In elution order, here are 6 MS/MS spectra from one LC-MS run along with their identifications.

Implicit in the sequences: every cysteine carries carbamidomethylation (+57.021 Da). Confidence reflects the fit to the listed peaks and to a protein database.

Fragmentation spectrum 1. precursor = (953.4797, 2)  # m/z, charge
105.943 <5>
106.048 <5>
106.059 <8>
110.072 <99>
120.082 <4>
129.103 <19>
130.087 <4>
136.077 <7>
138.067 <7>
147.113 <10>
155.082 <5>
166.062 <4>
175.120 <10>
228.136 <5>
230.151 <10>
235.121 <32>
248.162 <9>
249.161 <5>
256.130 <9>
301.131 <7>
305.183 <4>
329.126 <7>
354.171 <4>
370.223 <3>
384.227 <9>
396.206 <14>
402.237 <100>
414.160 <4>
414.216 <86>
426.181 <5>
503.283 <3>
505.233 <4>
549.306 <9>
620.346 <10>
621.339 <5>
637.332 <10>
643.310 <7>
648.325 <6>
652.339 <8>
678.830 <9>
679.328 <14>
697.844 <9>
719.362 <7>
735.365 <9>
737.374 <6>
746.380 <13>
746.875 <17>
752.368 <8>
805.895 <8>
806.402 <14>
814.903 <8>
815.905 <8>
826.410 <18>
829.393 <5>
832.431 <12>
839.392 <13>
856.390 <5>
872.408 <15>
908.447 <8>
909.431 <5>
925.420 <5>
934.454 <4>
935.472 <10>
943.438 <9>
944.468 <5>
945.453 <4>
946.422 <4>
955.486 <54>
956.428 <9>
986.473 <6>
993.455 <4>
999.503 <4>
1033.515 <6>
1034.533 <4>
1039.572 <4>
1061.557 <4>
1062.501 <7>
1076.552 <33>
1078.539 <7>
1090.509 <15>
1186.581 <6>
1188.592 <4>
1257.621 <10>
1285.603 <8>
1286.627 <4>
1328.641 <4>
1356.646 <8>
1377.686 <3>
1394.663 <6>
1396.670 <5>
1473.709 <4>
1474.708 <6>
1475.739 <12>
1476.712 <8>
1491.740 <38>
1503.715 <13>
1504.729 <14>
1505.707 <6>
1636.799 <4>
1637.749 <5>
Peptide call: IYHPHASINHDAFPGTK as its M+1 isotope, 99%
Elemental formula: C87H125N25O24 | Calculated mass: 1903.9329 Da | Explained intensity: 64% | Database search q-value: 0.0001 | Species: Candida albicans
Marked peaks: 110.072 immonium H, 120.082 immonium F, 129.103 y1-H2O, 130.087 y1-NH3, 136.077 immonium Y, 147.113 y1, 155.082 internal PG, 228.136 internal IN, 230.151 y2-H2O, 235.121 internal HP, 248.162 y2, 249.161 a2, 256.130 internal PGT, 301.131 internal YH, 305.183 y3, 384.227 y4-H2O, 396.206 b3-H2O, 402.237 y4, 414.216 b3, 549.306 y5, 620.346 y6, 643.310 b11^2+, 648.325 b5, 678.830 b12^2+, 679.328 b12^2+ isotope, 697.844 y13^2+, 719.362 b6, 735.365 y7, 737.374 y14-H2O^2+, 746.380 y14^2+, 746.875 y14^2+ isotope, 752.368 b13^2+, 805.895 y15-H2O^2+, 806.402 b7, 814.903 y15^2+, 829.393 b15^2+, 944.468 parent-NH3^2+, 986.473 y9, 1033.515 b9, 1186.581 y11, 1257.621 y12, 1285.603 b11, 1356.646 b12, 1394.663 y13, 1473.709 y14-H2O, 1474.708 y14-NH3, 1491.740 y14, 1503.715 b13, 1504.729 b13 isotope

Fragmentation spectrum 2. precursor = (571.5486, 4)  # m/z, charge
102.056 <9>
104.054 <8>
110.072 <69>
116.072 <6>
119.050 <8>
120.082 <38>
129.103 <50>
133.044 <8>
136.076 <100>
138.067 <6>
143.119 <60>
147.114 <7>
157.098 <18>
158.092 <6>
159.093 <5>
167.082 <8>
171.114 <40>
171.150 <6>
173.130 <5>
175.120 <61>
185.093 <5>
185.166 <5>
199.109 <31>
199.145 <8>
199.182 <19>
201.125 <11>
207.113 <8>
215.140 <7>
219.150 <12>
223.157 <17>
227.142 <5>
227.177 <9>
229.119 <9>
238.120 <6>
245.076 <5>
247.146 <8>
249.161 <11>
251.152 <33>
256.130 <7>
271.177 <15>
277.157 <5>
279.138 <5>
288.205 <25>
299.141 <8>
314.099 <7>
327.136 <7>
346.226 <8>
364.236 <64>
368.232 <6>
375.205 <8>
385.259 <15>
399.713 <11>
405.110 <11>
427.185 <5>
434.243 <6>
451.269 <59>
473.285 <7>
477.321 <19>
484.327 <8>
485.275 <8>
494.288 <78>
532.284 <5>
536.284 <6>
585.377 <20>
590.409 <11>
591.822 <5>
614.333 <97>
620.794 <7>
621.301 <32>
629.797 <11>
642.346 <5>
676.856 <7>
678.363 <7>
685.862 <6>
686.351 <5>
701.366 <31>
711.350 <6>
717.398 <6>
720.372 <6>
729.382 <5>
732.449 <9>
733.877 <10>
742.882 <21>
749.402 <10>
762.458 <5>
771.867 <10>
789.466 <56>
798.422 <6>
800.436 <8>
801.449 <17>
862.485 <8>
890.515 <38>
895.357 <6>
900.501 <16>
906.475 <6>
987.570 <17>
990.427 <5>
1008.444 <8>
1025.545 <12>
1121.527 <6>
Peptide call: ILHLLGDEGPHTSNPSYYIR as its M+1 isotope, 99%
Elemental formula: C103H156N28O31 | Calculated mass: 2281.1491 Da | Explained intensity: 54% | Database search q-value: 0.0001 | Species: Candida albicans
Marked peaks: 102.056 immonium E, 110.072 immonium H, 136.076 immonium Y, 143.119 internal LG-CO, 157.098 internal PS-CO, 158.092 y1-NH3, 167.082 internal PS-H2O, 171.114 internal LG, 175.120 y1, 185.093 internal PS, 199.182 a2, 223.157 internal LH-CO, 227.177 b2, 245.076 internal DE, 249.161 internal YI-CO, 251.152 internal LH, 271.177 y2-NH3, 277.157 internal YI, 288.205 y2, 299.141 internal YY-CO, 327.136 internal YY, 346.226 b3-H2O, 364.236 b3, 399.713 y6^2+, 434.243 y3-NH3, 451.269 y3, 477.321 b4, 590.409 b5, 591.822 b11^2+, 614.333 y4, 642.346 b12^2+, 676.856 b13-H2O^2+, 685.862 b13^2+, 701.366 y5, 733.877 b14-H2O^2+, 742.882 b14^2+, 762.458 b7, 798.422 y6

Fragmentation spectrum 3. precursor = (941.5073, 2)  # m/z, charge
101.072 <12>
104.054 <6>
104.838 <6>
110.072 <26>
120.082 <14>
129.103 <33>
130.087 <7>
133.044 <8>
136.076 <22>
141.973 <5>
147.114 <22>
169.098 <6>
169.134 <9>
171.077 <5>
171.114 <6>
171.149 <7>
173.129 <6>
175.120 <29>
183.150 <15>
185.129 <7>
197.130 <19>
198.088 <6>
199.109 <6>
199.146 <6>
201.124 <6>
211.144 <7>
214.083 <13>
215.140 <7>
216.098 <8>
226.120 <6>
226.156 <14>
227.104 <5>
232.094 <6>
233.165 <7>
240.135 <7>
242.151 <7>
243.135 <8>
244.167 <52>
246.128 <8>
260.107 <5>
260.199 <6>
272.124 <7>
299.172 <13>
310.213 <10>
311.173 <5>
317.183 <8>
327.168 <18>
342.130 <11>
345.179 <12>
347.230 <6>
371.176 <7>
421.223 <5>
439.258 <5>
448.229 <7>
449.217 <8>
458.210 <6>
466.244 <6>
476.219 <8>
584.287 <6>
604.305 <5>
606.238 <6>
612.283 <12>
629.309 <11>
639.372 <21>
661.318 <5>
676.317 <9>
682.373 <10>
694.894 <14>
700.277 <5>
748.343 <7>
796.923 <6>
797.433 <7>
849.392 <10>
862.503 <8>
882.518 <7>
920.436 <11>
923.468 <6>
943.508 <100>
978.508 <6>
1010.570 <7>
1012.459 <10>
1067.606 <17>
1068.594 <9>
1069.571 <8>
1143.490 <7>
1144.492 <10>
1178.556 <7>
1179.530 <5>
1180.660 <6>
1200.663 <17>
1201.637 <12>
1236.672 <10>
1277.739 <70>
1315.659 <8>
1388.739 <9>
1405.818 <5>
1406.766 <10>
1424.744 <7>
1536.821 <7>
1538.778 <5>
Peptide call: GSSIMQPLGGAHTGSLLVR as its M+1 isotope, 95%
Elemental formula: C80H137N25O25S | Calculated mass: 1879.9938 Da | Explained intensity: 27% | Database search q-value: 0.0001 | Species: Candida albicans
Marked peaks: 101.072 immonium Q, 104.054 immonium M, 110.072 immonium H, 175.120 y1, 214.083 b3-H2O, 232.094 b3, 299.172 internal LGGA, 317.183 a4, 327.168 b4-H2O, 345.179 b4, 458.210 b5-H2O, 476.219 b5, 639.372 y13^2+, 694.894 y14-NH3^2+, 882.518 y8, 1010.570 y10, 1067.606 y11, 1277.739 y13, 1405.818 y14, 1536.821 y15

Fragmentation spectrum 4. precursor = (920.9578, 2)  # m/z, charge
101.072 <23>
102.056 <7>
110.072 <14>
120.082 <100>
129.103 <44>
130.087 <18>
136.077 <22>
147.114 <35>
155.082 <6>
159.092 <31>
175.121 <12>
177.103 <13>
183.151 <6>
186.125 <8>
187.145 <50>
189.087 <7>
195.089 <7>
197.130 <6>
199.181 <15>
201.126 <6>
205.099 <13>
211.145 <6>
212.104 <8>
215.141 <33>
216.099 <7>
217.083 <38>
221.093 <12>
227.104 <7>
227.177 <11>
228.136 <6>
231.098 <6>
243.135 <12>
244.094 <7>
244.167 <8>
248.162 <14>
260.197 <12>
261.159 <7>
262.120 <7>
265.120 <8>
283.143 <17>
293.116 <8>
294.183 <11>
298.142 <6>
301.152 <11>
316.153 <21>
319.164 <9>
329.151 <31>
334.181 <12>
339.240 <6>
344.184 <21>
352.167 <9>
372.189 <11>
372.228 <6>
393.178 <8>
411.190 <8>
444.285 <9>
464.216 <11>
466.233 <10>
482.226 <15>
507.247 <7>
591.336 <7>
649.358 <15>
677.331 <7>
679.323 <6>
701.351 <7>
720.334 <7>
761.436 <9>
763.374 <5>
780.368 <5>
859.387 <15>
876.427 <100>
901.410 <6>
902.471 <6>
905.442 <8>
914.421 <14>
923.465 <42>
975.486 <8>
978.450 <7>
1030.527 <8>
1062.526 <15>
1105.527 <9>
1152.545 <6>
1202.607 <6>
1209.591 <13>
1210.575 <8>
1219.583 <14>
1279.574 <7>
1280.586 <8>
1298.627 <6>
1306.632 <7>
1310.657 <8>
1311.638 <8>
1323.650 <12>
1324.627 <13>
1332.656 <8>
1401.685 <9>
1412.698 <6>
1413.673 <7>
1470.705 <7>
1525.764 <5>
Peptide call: TIEYLNNDDGLTEITK as its M+2 isotope, 99%
Elemental formula: C79H127N19O31 | Calculated mass: 1837.8945 Da | Explained intensity: 22% | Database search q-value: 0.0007 | Species: Candida albicans
Marked peaks: 102.056 immonium E, 129.103 y1-H2O, 130.087 y1-NH3, 136.077 immonium Y, 147.114 y1, 187.145 a2, 197.130 b2-H2O, 215.141 b2, 248.162 y2, 344.184 b3, 507.247 b4, 591.336 y5, 761.436 y7, 1105.527 y10, 1219.583 y11, 1332.656 y12

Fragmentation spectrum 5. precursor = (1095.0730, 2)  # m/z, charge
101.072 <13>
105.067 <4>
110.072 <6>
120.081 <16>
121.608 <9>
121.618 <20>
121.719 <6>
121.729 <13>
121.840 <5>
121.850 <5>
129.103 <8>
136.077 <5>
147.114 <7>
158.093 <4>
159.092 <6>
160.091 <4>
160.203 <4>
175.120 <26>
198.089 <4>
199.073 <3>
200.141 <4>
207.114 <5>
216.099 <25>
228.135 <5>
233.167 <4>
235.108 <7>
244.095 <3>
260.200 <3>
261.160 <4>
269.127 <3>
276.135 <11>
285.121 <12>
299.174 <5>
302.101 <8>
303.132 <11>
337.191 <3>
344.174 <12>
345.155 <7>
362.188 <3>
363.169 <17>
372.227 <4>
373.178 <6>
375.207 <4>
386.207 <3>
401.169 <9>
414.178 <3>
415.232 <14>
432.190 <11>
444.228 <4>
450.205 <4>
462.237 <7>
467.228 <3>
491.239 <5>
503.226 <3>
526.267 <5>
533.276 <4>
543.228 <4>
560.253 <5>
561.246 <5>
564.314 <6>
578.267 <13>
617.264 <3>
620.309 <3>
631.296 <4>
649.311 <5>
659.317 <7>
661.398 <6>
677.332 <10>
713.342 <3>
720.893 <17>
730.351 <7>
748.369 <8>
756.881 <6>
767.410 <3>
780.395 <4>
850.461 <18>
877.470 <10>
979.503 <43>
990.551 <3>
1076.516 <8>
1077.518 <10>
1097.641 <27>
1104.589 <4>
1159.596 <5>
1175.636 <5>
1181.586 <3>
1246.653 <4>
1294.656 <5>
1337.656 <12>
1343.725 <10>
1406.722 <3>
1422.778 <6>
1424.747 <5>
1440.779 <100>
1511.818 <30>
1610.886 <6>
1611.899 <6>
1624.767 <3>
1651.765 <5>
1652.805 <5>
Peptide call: SQSFQVAPPAANISESGGSLLK as its M+1 isotope, 99%
Elemental formula: C95H154N26O33 | Calculated mass: 2187.1172 Da | Explained intensity: 53% | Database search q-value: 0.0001 | Species: Candida albicans
Marked peaks: 101.072 immonium Q, 120.081 immonium F, 129.103 y1-H2O, 147.114 y1, 198.089 b2-H2O, 199.073 b2-NH3, 200.141 internal QV-CO, 207.114 internal SF-CO, 216.099 b2, 228.135 internal QV, 235.108 internal SF, 260.200 y2, 276.135 internal FQ, 285.121 b3-H2O, 299.174 internal QVA, 303.132 b3, 337.191 internal APPA, 345.155 internal QSF-H2O, 363.169 internal QSF, 375.207 internal FQV, 386.207 internal ANIS, 432.190 b4-H2O, 450.205 b4, 462.237 internal SFQV, 560.253 b5-H2O, 564.314 internal PPAANI, 578.267 b5, 659.317 b6-H2O, 661.398 y7, 677.332 b6, 720.893 y15^2+, 730.351 b7-H2O, 748.369 b7, 877.470 y9, 990.551 y10, 1104.589 y11, 1175.636 y12, 1294.656 b13-NH3, 1343.725 y14, 1422.778 y15-H2O, 1440.779 y15, 1511.818 y16, 1610.886 y17, 1611.899 y17 isotope

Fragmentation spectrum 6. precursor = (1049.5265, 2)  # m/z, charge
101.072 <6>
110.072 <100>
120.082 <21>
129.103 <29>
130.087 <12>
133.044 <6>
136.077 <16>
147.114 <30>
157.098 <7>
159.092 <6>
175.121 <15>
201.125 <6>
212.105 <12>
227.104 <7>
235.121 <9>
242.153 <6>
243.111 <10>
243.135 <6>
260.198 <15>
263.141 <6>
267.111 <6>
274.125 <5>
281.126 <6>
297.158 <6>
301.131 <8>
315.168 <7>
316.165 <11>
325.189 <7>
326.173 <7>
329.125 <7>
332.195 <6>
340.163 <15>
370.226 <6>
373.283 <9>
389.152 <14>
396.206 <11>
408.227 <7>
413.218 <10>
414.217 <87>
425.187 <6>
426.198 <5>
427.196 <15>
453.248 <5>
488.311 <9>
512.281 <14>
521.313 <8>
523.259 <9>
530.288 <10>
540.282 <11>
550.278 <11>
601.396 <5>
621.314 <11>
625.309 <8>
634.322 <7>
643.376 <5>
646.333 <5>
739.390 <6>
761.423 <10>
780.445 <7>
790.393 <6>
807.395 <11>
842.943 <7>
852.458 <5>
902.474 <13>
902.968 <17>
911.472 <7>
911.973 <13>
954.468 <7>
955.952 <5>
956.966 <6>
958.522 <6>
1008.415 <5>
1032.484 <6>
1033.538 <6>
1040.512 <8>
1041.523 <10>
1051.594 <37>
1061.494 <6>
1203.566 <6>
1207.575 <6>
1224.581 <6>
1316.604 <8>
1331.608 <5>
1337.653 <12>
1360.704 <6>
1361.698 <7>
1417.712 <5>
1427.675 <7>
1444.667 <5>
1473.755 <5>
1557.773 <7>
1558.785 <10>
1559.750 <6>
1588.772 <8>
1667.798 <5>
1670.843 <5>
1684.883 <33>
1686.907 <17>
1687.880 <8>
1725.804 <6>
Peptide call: SPNQLLQNTFFWAHHEK as its M+1 isotope, 99%
Elemental formula: C97H137N27O26 | Calculated mass: 2096.0228 Da | Explained intensity: 34% | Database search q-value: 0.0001 | Species: Candida albicans
Marked peaks: 101.072 immonium Q, 110.072 immonium H, 120.082 immonium F, 129.103 y1-H2O, 130.087 y1-NH3, 147.114 y1, 157.098 a2, 159.092 immonium W, 281.126 b3-H2O, 340.163 internal PNQ, 413.218 y3, 427.196 b4, 453.248 internal PNQL, 523.259 b5-NH3, 540.282 b5, 550.278 y4, 621.314 y5, 807.395 y6, 954.468 y7, 1040.512 parent-NH3^2+, 1427.675 y11-NH3, 1444.667 y11, 1557.773 y12, 1558.785 y12 isotope, 1667.798 b14-NH3, 1670.843 y13

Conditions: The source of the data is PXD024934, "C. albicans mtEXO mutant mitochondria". Species: Candida albicans. Recorded for this sample: material: isolated mitochondria; extract: FASP trypsin digest. Digest: trypsin. Instrument = LTQ Orbitrap Elite; fragmentation = HCD.